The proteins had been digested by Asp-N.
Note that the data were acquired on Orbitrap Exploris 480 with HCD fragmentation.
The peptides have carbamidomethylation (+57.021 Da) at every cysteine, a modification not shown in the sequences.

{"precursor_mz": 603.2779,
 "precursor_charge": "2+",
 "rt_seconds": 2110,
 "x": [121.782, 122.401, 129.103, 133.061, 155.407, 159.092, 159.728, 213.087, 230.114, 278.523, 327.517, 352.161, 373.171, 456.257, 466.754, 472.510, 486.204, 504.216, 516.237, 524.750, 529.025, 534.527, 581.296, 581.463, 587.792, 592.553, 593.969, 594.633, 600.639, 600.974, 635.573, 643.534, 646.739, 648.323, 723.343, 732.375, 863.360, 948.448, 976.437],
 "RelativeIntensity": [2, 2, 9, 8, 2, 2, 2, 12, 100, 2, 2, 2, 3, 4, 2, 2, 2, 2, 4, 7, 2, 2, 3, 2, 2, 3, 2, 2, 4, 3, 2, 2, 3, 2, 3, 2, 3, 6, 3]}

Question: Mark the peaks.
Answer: 133.061 = y1, 230.114 = y2, 373.171 = b3, 504.216 = b4, 863.360 = b8, 976.437 = b9, 213.087 = y2-NH3, 486.204 = b4-H2O, 948.448 = a9

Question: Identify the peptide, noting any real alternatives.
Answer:
* DEKMQSSGIPN 0.99

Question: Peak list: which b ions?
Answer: b3, b4, b8 and b9.

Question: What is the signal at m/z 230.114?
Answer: The signal at m/z 230.114 is annotated y2: the last 2 residues (PN), charge 1+.

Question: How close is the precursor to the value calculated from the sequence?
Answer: The expected m/z is 603.2770, making the error +1.5 ppm.

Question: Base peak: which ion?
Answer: m/z 230.114, ion y2, the last 2 residues (PN), charge 1+.